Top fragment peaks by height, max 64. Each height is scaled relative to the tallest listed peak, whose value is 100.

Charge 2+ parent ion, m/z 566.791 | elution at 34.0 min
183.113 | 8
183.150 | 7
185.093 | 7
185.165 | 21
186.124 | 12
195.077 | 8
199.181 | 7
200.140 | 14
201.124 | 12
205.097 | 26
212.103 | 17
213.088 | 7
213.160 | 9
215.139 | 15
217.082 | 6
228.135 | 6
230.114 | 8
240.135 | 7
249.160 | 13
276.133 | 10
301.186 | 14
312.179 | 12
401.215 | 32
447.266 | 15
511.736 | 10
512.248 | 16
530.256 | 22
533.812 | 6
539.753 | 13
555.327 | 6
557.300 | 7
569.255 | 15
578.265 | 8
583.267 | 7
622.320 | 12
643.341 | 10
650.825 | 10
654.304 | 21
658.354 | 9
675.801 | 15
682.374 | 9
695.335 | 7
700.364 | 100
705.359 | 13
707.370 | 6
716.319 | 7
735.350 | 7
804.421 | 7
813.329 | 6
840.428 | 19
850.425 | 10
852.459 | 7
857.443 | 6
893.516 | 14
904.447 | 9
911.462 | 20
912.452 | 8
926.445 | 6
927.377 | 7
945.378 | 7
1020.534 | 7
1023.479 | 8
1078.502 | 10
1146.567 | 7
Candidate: GFAR[+0.9840]GLEPER (90%)
Mods: citrullination on R4
Chemical formula: C49H77N15O16
Backbone bonds with an ion: 6 of 9
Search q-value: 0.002
Protein: Chromobox protein homolog 1 (CBX1, P83916)
Location: 112-121
Species: Homo sapiens
Order not fixed by the main ion series: G1-F2, P8-R10
Ion assignments: [(205.10, "b2"), (276.13, "b3"), (401.22, "y3"), (512.25, "y4-H2O"), (530.26, "y4"), (643.34, "y5"), (700.36, "y6"), (840.43, "y7-NH3"), (857.44, "y7"), (911.46, "y8-NH3")]

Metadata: The sample is from Homo sapiens. Experimental condition: health: colorectal cancer. Protein cleavage by trypsin. Acquisition details: instrument Q Exactive, fragmentation HCD.